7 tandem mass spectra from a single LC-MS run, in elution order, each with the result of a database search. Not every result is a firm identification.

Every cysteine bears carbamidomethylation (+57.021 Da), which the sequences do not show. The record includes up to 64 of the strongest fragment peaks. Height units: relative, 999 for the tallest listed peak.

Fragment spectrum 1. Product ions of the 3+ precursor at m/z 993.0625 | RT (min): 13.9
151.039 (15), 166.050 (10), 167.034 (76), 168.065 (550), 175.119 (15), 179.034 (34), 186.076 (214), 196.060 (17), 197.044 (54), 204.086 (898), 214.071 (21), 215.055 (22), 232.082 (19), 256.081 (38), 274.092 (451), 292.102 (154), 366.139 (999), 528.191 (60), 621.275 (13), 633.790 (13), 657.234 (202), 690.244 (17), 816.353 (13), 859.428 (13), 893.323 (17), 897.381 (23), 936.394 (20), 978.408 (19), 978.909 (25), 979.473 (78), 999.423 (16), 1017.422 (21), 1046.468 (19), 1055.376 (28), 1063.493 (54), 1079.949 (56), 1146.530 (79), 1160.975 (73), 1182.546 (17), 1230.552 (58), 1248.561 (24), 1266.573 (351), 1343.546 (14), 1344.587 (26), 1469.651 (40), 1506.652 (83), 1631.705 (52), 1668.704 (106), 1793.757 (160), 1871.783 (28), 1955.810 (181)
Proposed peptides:
- N[Glycan:HexNAc4Hex5NeuAc1]GTAVCATNR (confidence 0.90)
Precursor neutral mass: 2976.166 Da
Fragment annotation:
* 168.065 = ox HexNAc-2H2O
* 175.119 = y1+
* 186.076 = ox HexNAc-H2O
* 204.086 = ox HexNAc
* 274.092 = ox NeuAc-H2O
* 292.102 = ox NeuAc
* 366.139 = ox HexHexNAc
* 528.191 = ox Hex2HexNAc
* 621.275 = y5+
* 633.790 = Y1++
* 657.234 = ox HexHexNAcNeuAc
* 816.353 = Y3++
* 897.381 = Y4++
* 978.408 = Y5++
* 978.909 = Y5++ M+1
* 1063.493 = Y0+
* 1266.573 = Y1+
* 1469.651 = Y2+
* 1631.705 = Y3+
* 1793.757 = Y4+
* 1955.810 = Y5+

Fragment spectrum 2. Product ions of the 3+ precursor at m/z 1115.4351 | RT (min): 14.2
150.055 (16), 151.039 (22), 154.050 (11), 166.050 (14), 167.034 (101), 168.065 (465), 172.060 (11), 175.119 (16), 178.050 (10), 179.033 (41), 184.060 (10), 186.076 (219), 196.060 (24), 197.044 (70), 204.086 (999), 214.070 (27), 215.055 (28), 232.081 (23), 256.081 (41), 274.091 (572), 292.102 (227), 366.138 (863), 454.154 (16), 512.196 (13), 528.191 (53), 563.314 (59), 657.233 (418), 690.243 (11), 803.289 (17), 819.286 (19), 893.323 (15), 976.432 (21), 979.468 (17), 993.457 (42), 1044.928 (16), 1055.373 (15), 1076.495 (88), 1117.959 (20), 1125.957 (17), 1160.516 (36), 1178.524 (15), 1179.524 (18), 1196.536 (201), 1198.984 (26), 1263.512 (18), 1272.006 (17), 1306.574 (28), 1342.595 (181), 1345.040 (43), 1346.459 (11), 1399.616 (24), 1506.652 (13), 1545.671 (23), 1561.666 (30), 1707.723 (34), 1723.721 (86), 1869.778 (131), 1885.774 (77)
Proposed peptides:
- N[Glycan:HexNAc4Hex5Fuc1NeuAc2]NSDISSTR (confidence 0.90)
Precursor neutral mass: 3343.283 Da
Fragment annotation:
* 168.065 = ox HexNAc-2H2O
* 175.119 = y1+
* 186.076 = ox HexNAc-H2O
* 204.086 = ox HexNAc
* 274.091 = ox NeuAc-H2O
* 292.102 = ox NeuAc
* 366.138 = ox HexHexNAc
* 512.196 = ox HexHexNAcFuc
* 528.191 = ox Hex2HexNAc
* 563.314 = y5+
* 657.233 = ox HexHexNAcNeuAc
* 993.457 = Y0+
* 1196.536 = Y1+
* 1342.595 = Y1+Fuc+
* 1399.616 = Y2+
* 1545.671 = Y2+Fuc+
* 1561.666 = Y3+
* 1723.721 = Y4+
* 1885.774 = Y5+

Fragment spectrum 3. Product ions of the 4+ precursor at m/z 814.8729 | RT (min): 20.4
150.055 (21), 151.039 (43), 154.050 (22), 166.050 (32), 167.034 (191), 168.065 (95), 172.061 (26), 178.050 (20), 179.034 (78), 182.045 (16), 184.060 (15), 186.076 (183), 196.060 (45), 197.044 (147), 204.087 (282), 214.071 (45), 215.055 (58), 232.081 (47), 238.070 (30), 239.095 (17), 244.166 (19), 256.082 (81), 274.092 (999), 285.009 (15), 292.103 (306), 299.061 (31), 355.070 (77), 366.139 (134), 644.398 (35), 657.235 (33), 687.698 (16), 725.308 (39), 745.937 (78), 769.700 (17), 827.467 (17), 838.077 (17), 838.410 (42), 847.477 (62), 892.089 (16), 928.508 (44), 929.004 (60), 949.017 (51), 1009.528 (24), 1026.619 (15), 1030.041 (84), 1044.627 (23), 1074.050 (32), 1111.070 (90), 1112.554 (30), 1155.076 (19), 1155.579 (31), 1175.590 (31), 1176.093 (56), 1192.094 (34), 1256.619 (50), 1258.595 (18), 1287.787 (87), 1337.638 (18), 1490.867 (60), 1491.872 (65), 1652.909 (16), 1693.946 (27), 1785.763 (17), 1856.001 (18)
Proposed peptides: unassigned
Precursor neutral mass: 3255.462 Da

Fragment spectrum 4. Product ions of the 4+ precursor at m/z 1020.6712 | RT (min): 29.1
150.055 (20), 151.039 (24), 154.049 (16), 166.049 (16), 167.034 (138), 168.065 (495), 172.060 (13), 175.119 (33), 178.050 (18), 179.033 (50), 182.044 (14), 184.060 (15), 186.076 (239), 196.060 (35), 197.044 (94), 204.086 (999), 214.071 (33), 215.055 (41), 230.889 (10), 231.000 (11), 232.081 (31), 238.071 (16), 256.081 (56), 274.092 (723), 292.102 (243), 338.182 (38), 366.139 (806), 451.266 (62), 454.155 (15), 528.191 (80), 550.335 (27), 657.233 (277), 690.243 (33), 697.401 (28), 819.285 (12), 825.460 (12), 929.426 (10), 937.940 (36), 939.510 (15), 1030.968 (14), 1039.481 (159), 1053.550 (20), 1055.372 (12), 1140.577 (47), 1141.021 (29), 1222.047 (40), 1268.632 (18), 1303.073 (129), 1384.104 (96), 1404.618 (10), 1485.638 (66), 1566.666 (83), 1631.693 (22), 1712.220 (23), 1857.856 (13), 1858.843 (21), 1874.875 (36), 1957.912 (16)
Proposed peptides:
- YNSQN[Glycan:HexNAc4Hex5NeuAc2]QSNNQFVLYR (confidence 0.90)
Precursor neutral mass: 4078.656 Da
Fragment annotation:
* 168.065 = ox HexNAc-2H2O
* 175.119 = y1+
* 186.076 = ox HexNAc-H2O
* 204.086 = ox HexNAc
* 274.092 = ox NeuAc-H2O
* 292.102 = ox NeuAc
* 338.182 = y2+
* 366.139 = ox HexHexNAc
* 451.266 = y3+
* 528.191 = ox Hex2HexNAc
* 550.335 = y4+
* 657.233 = ox HexHexNAcNeuAc
* 697.401 = y5+
* 825.460 = y6+
* 937.940 = Y0++
* 939.510 = y7+
* 1039.481 = Y1++
* 1053.550 = y8+
* 1140.577 = y9+
* 1141.021 = Y2++
* 1222.047 = Y3++
* 1268.632 = y10+
* 1303.073 = Y4++
* 1384.104 = Y5++
* 1874.875 = Y0+

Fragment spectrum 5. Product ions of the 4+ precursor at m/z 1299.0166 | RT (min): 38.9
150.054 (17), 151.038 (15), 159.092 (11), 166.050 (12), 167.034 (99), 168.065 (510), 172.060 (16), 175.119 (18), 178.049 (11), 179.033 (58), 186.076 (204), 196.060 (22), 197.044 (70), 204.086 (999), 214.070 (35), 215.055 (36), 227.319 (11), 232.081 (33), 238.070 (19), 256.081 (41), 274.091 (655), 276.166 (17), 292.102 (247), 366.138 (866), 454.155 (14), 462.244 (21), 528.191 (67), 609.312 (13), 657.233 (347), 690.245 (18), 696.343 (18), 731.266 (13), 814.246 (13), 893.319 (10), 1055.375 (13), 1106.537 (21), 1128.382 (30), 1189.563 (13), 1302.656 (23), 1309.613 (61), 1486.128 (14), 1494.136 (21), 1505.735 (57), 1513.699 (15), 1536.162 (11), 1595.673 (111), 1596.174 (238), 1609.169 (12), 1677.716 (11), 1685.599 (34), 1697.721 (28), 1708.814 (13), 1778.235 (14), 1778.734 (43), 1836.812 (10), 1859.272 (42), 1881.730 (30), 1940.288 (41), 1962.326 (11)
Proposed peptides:
- GCSCFSDWQGPGCSVPVPAN[Glycan:HexNAc4Hex5NeuAc2]QSFWTR with an M+1 precursor (confidence 0.90)
Precursor neutral mass: 5192.037 Da (M+1 peak)
Fragment annotation:
* 159.092 = W immonium
* 168.065 = ox HexNAc-2H2O
* 175.119 = y1+
* 186.076 = ox HexNAc-H2O
* 204.086 = ox HexNAc
* 274.091 = ox NeuAc-H2O
* 276.166 = y2+
* 292.102 = ox NeuAc
* 366.138 = ox HexHexNAc
* 462.244 = y3+
* 528.191 = ox Hex2HexNAc
* 609.312 = y4+
* 657.233 = ox HexHexNAcNeuAc
* 696.343 = y5+
* 814.246 = b7+
* 1106.537 = y9+
* 1128.382 = b9+
* 1302.656 = y11+
* 1494.136 = Y0++
* 1595.673 = Y1++
* 1596.174 = Y1++ M+1
* 1685.599 = b15+
* 1778.235 = Y3++
* 1778.734 = Y3++ M+1
* 1859.272 = Y4++
* 1881.730 = b17+
* 1940.288 = Y5++

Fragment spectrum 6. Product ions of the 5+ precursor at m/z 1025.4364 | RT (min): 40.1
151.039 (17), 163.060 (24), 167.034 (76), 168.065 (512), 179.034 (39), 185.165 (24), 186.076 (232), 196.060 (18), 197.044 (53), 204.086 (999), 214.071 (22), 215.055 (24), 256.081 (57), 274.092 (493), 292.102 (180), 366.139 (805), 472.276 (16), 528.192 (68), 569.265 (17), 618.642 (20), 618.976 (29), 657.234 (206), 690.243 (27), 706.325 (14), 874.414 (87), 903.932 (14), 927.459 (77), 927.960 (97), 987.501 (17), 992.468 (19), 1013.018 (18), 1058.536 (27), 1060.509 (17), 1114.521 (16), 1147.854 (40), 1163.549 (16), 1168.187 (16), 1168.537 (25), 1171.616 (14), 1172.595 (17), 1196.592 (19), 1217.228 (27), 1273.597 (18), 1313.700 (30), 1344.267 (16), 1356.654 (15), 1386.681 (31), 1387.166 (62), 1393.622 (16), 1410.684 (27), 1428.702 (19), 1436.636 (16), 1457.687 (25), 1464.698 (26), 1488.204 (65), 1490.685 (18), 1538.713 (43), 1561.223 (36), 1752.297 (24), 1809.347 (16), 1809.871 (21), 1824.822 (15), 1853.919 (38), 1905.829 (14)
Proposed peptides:
- N[Glycan:HexNAc4Hex5Fuc1NeuAc2]ISDGFDGIPDNVDAALALPAHSYSGR (confidence 0.90)
Precursor neutral mass: 5122.146 Da
Fragment annotation:
* 168.065 = ox HexNAc-2H2O
* 186.076 = ox HexNAc-H2O
* 204.086 = ox HexNAc
* 274.092 = ox NeuAc-H2O
* 292.102 = ox NeuAc
* 366.139 = ox HexHexNAc
* 528.192 = ox Hex2HexNAc
* 569.265 = y5+
* 618.642 = y18+++
* 618.976 = y18+++ M+1
* 657.234 = ox HexHexNAcNeuAc
* 706.325 = y6+
* 874.414 = y8+
* 927.459 = y18++
* 927.960 = y18++ M+1
* 987.501 = y9+
* 992.468 = Y1+++
* 1058.536 = y10+
* 1163.549 = y23-NH3++
* 1168.187 = Y4+++
* 1171.616 = y11+
* 1313.700 = y13+
* 1386.681 = Y0++
* 1428.702 = y14+
* 1488.204 = Y1++
* 1561.223 = Y1+Fuc++
* 1853.919 = y18+

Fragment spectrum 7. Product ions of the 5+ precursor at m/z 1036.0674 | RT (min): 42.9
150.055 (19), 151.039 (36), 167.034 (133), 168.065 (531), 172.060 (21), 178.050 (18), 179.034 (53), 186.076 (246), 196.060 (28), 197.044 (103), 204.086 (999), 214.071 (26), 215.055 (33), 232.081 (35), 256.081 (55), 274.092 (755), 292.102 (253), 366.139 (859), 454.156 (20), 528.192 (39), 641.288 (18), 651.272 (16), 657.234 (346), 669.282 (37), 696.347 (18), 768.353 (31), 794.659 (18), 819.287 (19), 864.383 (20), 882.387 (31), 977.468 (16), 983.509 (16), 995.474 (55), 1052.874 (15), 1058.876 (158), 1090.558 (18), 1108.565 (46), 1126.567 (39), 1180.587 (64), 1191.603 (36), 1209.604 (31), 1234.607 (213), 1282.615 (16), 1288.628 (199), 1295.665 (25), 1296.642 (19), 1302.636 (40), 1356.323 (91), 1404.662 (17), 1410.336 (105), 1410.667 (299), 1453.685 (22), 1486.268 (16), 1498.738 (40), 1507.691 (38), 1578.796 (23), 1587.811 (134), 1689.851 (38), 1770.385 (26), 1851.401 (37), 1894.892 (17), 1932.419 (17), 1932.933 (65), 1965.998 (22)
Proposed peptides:
- ESVTDHVNLITPLEKPLQN[Glycan:HexNAc4Hex5NeuAc2]FTLCFR (confidence 0.90)
Precursor neutral mass: 5175.301 Da
Fragment annotation:
* 168.065 = ox HexNAc-2H2O
* 186.076 = ox HexNAc-H2O
* 204.086 = ox HexNAc
* 274.092 = ox NeuAc-H2O
* 292.102 = ox NeuAc
* 366.139 = ox HexHexNAc
* 528.192 = ox Hex2HexNAc
* 641.288 = a6+
* 651.272 = b6-H2O+
* 657.234 = ox HexHexNAcNeuAc
* 669.282 = b6+
* 696.347 = y5+
* 768.353 = b7+
* 864.383 = b8-H2O+
* 882.387 = b8+
* 977.468 = b9-H2O+
* 995.474 = b9+
* 1058.876 = Y1+++
* 1090.558 = b10-H2O+
* 1108.565 = b10+
* 1126.567 = Y2+++
* 1180.587 = y9-H2O+
* 1191.603 = b11-H2O+
* 1209.604 = b11+
* 1234.607 = Y4+++
* 1288.628 = b12-H2O+
* 1295.665 = y10+
* 1486.268 = Y0++
* 1587.811 = Y1++
* 1770.385 = Y3++
* 1851.401 = Y4++
* 1932.419 = Y5++
* 1932.933 = Y5++ M+1

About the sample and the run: Tissue samples come in paired C and N pieces from nine donors (G2–G10), possibly cancer and adjacent normal tissue. Plasma and RB samples were processed in triplicate with additional pretreatment variants (SMSC, RPR). For digestion, trypsin was used. Fragmentation type: HCD.